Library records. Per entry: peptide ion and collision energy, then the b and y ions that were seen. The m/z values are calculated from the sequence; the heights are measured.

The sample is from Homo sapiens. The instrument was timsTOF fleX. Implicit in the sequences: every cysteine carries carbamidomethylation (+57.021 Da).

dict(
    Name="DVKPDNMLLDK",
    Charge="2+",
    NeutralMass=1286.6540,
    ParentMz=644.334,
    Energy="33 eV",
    mz=[800.361, 848.418, 913.445, 945.471, 1026.529, 1073.566, 1141.556],
    abundance=[330, 148, 852, 1000, 477, 693, 705],
    ion=["b7", "y7", "b8", "y8", "b9", "y9", "b10"]
)

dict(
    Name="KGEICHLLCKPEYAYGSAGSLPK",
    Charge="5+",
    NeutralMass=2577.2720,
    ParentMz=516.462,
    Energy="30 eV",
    mz=[556.273, 716.394, 733.368, 814.393, 850.418, 931.950, 951.508, 1111.539],
    abundance=[625, 1000, 583, 917, 431, 653, 333, 139],
    ion=["b9++", "y8", "b12++", "y15++", "b14++", "b15++", "b8", "b9"]
)

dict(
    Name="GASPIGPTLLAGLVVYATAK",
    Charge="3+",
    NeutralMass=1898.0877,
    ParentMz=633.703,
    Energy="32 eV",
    mz=[737.437, 842.506, 864.519, 907.525, 921.540, 978.562, 992.578, 1035.583, 1105.662, 1148.667],
    abundance=[458, 1000, 243, 346, 458, 439, 757, 486, 234, 262],
    ion=["y15++", "y17++", "y8", "b10", "y9", "b11", "y10", "b12", "y11", "b13"]
)

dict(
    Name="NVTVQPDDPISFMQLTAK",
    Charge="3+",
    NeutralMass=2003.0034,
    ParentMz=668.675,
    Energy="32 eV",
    mz=[925.481, 966.453, 1038.565, 1135.618, 1166.569],
    abundance=[540, 1000, 200, 280, 300],
    ion=["y8", "b9", "y9", "y10", "b11"]
)

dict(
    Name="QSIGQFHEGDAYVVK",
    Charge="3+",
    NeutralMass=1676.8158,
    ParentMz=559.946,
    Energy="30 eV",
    mz=[582.788, 667.294, 675.328, 775.386, 880.441, 927.432, 1017.500, 1164.568],
    abundance=[264, 402, 356, 609, 736, 115, 1000, 138],
    ion=["y10++", "b12++", "y12++", "y14++", "y8", "b8", "y9", "y10"]
)

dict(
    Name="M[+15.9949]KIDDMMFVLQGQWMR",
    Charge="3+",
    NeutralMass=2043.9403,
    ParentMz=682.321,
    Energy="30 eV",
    mz=[677.319, 805.377, 870.401, 881.357, 918.461, 1017.530, 1028.425, 1127.493],
    abundance=[577, 308, 513, 128, 474, 154, 1000, 564],
    ion=["y5", "y6", "b14++", "b7", "y7", "y8", "b8", "b9"]
)